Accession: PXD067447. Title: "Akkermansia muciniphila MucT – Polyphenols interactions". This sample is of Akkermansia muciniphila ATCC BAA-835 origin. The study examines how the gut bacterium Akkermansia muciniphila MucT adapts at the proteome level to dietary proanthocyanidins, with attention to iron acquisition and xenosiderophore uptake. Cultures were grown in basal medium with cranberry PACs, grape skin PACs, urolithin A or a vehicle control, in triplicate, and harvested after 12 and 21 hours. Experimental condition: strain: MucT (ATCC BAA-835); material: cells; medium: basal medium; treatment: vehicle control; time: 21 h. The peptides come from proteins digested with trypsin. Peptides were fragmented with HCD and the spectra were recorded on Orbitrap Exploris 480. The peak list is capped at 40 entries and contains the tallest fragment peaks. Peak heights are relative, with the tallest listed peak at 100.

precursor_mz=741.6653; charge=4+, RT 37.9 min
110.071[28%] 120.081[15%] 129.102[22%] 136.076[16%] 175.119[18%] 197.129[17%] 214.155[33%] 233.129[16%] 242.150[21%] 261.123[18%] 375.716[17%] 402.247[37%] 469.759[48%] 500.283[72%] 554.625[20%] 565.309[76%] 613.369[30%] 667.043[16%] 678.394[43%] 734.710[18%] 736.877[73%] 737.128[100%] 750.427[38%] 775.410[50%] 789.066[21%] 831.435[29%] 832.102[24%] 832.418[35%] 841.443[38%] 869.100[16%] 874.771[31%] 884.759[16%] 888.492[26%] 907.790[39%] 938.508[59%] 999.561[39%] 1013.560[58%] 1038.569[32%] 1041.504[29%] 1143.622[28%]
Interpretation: ARLFGTEIPNEKRIEASLPYIYGIGR [90%]
Modifications: none
Chemical formula: C135H215N37O38
Theoretical neutral mass: 2962.6029 Da
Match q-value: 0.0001
Organism: Akkermansia muciniphila
Order not shown by the fragments: A1-E7, P9-L18, P19-Y20, G23-G25
Marked peaks:
120.081: Imm-F
136.076: Imm-Y
175.119: y1
402.247: y4
469.759: y8(2+)
565.309: y5
678.394: y6
775.410: b7
888.492: b8
938.508: y8
1013.560: b18(2+)
1038.569: y18(2+)
1143.622: b20(2+)